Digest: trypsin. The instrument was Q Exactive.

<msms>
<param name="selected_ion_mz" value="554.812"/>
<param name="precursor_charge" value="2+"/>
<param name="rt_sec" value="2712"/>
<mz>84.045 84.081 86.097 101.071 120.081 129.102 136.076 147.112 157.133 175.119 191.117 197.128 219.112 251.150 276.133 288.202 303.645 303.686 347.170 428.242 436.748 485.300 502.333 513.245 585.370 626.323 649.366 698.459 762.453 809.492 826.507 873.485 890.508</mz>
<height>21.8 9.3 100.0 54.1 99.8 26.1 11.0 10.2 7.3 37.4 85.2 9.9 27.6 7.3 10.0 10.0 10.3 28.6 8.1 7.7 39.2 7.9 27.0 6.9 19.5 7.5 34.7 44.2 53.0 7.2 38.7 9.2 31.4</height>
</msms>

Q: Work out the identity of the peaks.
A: [(175.119, "y1"), (288.202, "y2"), (502.333, "y4"), (649.366, "y5"), (762.453, "y6"), (890.508, "y7"), (219.112, "b2"), (347.170, "b3"), (585.370, "y5-CH4SO"), (826.507, "y7-CH4SO"), (873.485, "y7-NH3"), (436.748, "y7-H2O(2+)"), (191.117, "a2"), (276.133, "internal FQ"), (84.045, "Q-NH3 immonium"), (86.097, "L/I immonium"), (101.071, "Q immonium"), (120.081, "F immonium")]

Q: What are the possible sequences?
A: AFQLM[Oxidation]TLLR
Reliability: confident
Next best: none

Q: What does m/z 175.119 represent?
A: It is y1 at m/z 175.119: the last residue (R), charge 1+.

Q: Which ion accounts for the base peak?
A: For m/z 86.097, the assignment is L/I immonium: the immonium ion of leucine or isoleucine.

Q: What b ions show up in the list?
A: b2 and b3.

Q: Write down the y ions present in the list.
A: y1, y2, y4, y5, y6 and y7.